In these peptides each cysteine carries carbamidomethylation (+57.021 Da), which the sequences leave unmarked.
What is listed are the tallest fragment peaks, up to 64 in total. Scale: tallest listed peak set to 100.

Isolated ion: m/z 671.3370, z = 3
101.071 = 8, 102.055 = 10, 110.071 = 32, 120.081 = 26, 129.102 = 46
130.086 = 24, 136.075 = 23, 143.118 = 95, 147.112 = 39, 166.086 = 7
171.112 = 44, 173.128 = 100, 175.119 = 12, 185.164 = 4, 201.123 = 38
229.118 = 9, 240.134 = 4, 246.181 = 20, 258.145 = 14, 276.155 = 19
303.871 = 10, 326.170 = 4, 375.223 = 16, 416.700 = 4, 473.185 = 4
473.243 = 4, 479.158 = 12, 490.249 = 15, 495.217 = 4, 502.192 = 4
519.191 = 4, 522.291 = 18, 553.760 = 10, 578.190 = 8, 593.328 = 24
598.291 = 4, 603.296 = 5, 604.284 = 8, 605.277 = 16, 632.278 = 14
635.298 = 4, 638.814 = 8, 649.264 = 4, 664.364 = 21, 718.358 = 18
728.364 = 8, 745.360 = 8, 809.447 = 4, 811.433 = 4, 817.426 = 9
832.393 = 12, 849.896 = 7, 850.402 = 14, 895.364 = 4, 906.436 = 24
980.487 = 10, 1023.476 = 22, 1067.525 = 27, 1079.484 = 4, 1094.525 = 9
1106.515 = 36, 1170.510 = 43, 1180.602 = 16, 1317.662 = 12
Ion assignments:
mz,ion
102.055,E immonium
110.071,H immonium
129.102,y(1)-H2O
130.086,y(1)-NH3
136.075,Y immonium
147.112,y(1)
173.128,a(2)
201.123,b(2)
229.118,internal LD
246.181,y(2)
416.700,b(7) 2+
473.185,internal IDED
473.243,b(8) 2+
490.249,y(4)
495.217,internal LDEH
519.191,internal DEHH
598.291,b(10) 2+
605.277,y(5)
638.814,b(11)-H2O 2+
718.358,y(6)
817.426,y(7)
832.393,b(7)
849.896,y(14) 2+
850.402,y(14) 2+ M+1
906.436,y(15) 2+
980.487,y(8)
1067.525,y(9)
1180.602,y(10)
1317.662,y(11)
Proposed peptides:
* SLLDEHHISYVIDEDVK (99%)
Modifications: none | Chemical formula: C89H138N22O31 | Cleavages seen: 12 of 16 | Protein match: Cytospin-A (SPECC1L, Q69YQ0) | Location: 468-484

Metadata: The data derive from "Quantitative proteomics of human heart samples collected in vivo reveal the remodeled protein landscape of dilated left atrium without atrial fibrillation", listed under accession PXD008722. The sample is from Homo sapiens. Experimental condition: material: right atrium biopsy; clinical group: mitral valve regurgitation; fraction: 3. Proteins were proteolysed with trypsin. Setup: Q Exactive, HCD.